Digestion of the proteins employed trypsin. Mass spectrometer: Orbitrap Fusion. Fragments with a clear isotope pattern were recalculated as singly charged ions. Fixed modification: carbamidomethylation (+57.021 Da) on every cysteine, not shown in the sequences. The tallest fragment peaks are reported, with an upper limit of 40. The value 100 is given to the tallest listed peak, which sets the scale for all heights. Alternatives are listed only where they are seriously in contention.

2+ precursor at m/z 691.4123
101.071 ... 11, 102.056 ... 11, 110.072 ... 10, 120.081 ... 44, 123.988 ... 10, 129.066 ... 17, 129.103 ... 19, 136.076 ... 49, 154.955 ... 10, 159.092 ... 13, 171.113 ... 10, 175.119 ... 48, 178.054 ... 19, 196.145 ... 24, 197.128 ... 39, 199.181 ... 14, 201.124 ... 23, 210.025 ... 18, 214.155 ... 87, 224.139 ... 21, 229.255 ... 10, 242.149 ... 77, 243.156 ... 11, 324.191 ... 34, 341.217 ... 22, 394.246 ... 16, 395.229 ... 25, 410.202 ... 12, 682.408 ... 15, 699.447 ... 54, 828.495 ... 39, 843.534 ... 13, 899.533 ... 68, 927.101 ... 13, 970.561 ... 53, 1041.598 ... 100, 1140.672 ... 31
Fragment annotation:
| m/z | ion |
|---|---|
| 175.119 | y1 |
| 699.447 | y7 |
| 828.495 | y8 |
| 899.533 | y9 |
| 970.561 | y10 |
| 1041.598 | y11 |
| 1140.672 | y12 |
| 242.149 | b2 |
| 341.217 | b3 |
| 224.139 | b2-H2O |
| 324.191 | b3-NH3 |
| 394.246 | b4-H2O |
| 395.229 | b4-NH3 |
| 101.071 | a1 |
| 214.155 | a2 |
| 682.408 | prec-H2O++ |
| 171.113 | internal-VA |
| 102.056 | imm. E |
Potential peptides:
* QLVAAAEGVAALIR: 99%
Mods: none | Molecular formula: C61H108N18O18 | Share of listed intensity explained: 66% | Bond coverage: 7 of 13 | Measured neutral mass: 1380.810 Da